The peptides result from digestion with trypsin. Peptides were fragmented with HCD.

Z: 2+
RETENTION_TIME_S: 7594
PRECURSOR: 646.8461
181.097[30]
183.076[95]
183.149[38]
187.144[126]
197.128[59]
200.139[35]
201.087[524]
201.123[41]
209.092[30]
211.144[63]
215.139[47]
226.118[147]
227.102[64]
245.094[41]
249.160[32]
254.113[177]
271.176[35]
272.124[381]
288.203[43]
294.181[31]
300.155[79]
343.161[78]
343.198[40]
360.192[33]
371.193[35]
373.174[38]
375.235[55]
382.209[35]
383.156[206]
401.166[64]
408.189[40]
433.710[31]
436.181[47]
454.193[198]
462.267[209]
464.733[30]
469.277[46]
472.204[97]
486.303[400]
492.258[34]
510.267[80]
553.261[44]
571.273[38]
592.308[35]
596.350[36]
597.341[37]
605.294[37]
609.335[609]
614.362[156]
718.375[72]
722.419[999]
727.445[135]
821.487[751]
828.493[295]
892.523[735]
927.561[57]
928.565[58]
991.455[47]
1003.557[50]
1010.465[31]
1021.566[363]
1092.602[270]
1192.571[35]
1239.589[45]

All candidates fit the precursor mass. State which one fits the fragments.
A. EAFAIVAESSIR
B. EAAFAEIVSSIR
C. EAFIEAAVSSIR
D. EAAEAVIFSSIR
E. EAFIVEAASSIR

EAAEAVIFSSIR, candidate D.

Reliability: 99%
Ions assigned: b2-H2O (183.076); b2 (201.087); int SI (201.123); b3-H2O (254.113); y2-NH3 (271.176); b3 (272.124); y2 (288.203); int EAV (300.155); int AAEA (343.161); int AEAV (371.193); a4 (373.174); y3 (375.235); b4-H2O (383.156); b4 (401.166); b5-H2O (454.193); y4 (462.267); b5 (472.204); b6-H2O (553.261); b6 (571.273); y5-NH3 (592.308); y5 (609.335); y6 (722.419); y7 (821.487); y8 (892.523); y9-H2O (1003.557); y9 (1021.566); y10 (1092.602)